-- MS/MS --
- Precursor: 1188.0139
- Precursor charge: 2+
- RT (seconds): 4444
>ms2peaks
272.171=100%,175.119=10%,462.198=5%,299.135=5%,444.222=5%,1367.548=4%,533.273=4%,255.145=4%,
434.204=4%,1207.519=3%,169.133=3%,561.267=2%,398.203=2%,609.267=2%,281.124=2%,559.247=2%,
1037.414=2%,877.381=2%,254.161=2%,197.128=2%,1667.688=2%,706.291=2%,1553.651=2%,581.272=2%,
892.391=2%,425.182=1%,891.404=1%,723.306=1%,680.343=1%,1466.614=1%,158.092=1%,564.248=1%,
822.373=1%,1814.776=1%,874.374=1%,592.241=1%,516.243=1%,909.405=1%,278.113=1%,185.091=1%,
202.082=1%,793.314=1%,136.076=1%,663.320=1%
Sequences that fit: {"VPSNYFNSVC[Carbamidomethyl]GLC[Carbamidomethyl]GNFN[Deamidated]GDPR": "98%"}
Modifications: carbamidomethylation on C10, carbamidomethylation on C13 and deamidation on N17
Monoisotopic mass: 2374.0107 Da
Intensity explained: 92%
Bond coverage: 14 of 20
Protein: Mucin-2 (Fcgbpl1, E9PVG8)
Location: 575-595
Precursor neutral mass: 2374.013 Da
Order not shown by the fragments: V1-P2, S3-N4, G11-L12, G14-F16, G18-D19
Marked peaks: 272.17 y2; 175.12 y1; 462.20 int(PSNY); 299.14 int(PSN); 444.22 y4; 1367.55 y12; 533.27 a5; 255.15 y2-NH3; 1207.52 y11; 169.13 a2; 561.27 b5; 398.20 b4; 609.27 int(PSNYF); 281.12 int(PSN-H2O); 559.25 y5; 1037.41 y9; 877.38 y8; 254.16 y2-H2O; 197.13 b2; 1667.69 y15; 1553.65 y14; 892.39 b8-NH3; 425.18 int(NYF); 891.40 b8-H2O; 723.31 int(PSNYFN); 1466.61 y13; 158.09 y1-NH3; 822.37 b7; 1814.78 y16; 909.41 b8; 278.11 int(NY); 185.09 int(PS); 202.08 int(SN); 136.08 immonium Y

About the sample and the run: Sample organism: Mus musculus. Sample details: material: prostate; treatment: untreated; time: 8 weeks. Digestion protease: trypsin. Mass spectrometer Q Exactive, fragmentation HCD.